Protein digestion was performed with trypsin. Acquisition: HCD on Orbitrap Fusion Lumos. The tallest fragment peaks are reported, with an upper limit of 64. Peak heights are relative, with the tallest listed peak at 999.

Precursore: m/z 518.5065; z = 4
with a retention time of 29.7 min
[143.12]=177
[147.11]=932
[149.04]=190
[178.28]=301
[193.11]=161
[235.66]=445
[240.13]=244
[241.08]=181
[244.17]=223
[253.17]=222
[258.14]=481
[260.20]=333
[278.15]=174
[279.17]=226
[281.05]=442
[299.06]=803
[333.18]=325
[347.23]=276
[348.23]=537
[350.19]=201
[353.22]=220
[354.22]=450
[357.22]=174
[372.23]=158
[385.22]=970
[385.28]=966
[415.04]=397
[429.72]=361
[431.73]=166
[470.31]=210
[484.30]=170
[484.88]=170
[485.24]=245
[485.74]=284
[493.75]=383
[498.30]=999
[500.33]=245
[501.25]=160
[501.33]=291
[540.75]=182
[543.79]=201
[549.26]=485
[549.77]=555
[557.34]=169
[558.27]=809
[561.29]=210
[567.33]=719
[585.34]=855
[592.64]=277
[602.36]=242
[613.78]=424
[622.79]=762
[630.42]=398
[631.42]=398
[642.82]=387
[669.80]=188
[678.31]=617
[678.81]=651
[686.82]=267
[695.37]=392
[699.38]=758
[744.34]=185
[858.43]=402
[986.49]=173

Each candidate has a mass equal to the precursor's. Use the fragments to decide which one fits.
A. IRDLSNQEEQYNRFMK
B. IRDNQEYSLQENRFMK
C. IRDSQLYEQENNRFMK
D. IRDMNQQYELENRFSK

Option A, IRDLSNQEEQYNRFMK. The number of matched b and y ions is 16 for A, 5 for B, 5 for C and 3 for D.

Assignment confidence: 99%
Peaks accounted for: y1 147.11 | b3++ 193.11 | b2-NH3 253.17 | y2 278.15 | b6++ 350.19 | a3 357.22 | b3 385.22 | y6++ 429.72 | a4 470.31 | y7-NH3++ 485.24 | y7-NH3++ 13C 485.74 | y7++ 493.75 | b4 498.30 | y8-H2O++ 549.26 | y8-H2O++ 13C 549.77 | a5 557.34 | y8++ 558.27 | b5-H2O 567.33 | b5 585.34 | y9-H2O++ 613.78 | y9++ 622.79 | y10-NH3++ 678.31 | y10-NH3++ 13C 678.81 | y10++ 686.82 | y5 695.37 | b6 699.38 | y6 858.43 | y7 986.49